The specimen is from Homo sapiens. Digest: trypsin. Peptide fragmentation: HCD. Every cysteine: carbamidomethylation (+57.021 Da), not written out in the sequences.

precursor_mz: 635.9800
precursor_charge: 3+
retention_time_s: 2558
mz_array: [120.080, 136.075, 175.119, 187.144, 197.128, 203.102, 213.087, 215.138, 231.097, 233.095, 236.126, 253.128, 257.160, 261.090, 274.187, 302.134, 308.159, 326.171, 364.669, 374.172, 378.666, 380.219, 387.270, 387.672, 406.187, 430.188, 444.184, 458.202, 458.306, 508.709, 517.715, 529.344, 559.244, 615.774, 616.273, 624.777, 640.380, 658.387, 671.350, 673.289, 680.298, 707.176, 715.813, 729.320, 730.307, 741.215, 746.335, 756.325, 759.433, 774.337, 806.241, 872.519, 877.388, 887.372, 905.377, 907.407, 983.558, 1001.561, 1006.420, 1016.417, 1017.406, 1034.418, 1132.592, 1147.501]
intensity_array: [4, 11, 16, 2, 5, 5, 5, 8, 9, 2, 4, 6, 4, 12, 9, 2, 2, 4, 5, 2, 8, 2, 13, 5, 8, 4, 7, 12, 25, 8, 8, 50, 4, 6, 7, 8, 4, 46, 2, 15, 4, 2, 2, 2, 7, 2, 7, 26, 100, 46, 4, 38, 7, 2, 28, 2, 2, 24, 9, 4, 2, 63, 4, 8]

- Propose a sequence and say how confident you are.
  {"REGDTGGTMEITEAALVR": "firm"}

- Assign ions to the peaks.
  y7 (759.433) | b10 (1034.418) | y5 (529.344) | b8 (774.337) | y6 (658.387) | y8 (872.519) | b9 (905.377) | b8-H2O (756.325) | y4 (458.306) | y9 (1001.561) | y1 (175.119) | b7 (673.289) | y3 (387.270) | internal-ME (261.090) | b4 (458.202) | y2 (274.187) | a10 (1006.420) | internal-TE (231.097) | b10-H2O++ (508.709) | b12++ (624.777) | internal-IT (215.138) | b8-H2O++ (378.666) | b10++ (517.715) | b11 (1147.501) | b6 (616.273) | b9-H2O++ (444.184) | b12-H2O++ (615.774) | internal-IT-H2O (197.128) | b8++ (387.672) | internal-TE-H2O (213.087) | internal-TE-CO (203.102) | b5 (559.244) | y10 (1132.592) | b10-H2O (1016.417) | y2-NH3 (257.160) | b13-H2O++ (680.298) | y6-H2O (640.380) | y9-H2O (983.558) | internal-IT-CO (187.144) | y7++ (380.219) | internal-TM (233.095) | b9-H2O (887.372) | internal-MEI (374.172) | internal-TEA (302.134) | b14-H2O++ (715.813)

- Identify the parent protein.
  Gamma-tubulin complex component 3 (TUBGCP3, Q96CW5), residues 235 to 252.

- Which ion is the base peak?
  The identity of the m/z 759.433 peak is y7: the last 7 residues (TEAALVR), charge 1+.

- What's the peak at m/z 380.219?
  Ion y7++ is the peak at m/z 380.219: the last 7 residues (TEAALVR), charge 2+.